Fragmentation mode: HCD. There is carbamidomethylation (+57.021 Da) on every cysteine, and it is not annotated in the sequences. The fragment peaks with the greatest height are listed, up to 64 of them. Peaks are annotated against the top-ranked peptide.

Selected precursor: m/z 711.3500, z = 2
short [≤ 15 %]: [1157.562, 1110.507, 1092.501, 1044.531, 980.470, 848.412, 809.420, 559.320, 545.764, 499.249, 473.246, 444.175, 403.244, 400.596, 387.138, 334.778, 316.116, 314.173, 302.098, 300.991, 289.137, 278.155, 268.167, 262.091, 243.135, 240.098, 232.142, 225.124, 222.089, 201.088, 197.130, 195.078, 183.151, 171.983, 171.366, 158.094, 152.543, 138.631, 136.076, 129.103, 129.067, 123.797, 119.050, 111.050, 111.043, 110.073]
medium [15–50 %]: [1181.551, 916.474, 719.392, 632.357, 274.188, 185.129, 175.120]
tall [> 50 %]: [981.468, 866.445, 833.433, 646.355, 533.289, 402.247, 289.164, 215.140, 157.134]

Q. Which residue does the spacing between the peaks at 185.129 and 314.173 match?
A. Gap: 129.044 | Match: glutamate (E) | Residue mass: 129.043

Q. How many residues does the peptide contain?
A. It contains 13 residues.

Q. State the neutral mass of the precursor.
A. 1420.685 Da. Working: subtract the proton mass 1.00728 from the m/z, then multiply by 2.

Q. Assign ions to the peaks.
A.
| m/z | ion |
|---|---|
| 533.289 | y5 |
| 289.164 | y3 |
| 402.247 | y4 |
| 157.134 | a2 |
| 833.433 | y8 |
| 215.140 | LE-CO internal |
| 632.357 | y6 |
| 175.120 | y1 |
| 719.392 | y7 |
| 916.474 | y9-CH4SO |
| 185.129 | b2 |
| 243.135 | LE internal |
| 980.470 | y9 |
| 225.124 | LE-H2O internal |
| 545.764 | y10-H2O²⁺ |
| 1044.531 | y10-CH4SO |
| 314.173 | b3 |
| 158.094 | y1-NH3 |
| 232.142 | y2 |

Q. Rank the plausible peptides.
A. ALEQM[Oxidation]NSVMLGGR
Probability: 0.99

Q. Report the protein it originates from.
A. Poly(U)-binding-splicing factor PUF60 (PUF60, Q9UHX1), residues 186 to 198.

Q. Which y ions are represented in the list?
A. y1, y2, y3, y4, y5, y6, y7, y8 and y9.

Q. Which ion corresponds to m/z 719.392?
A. The ion y7 accounts for m/z 719.392: the last 7 residues (SVMLGGR), charge 1+.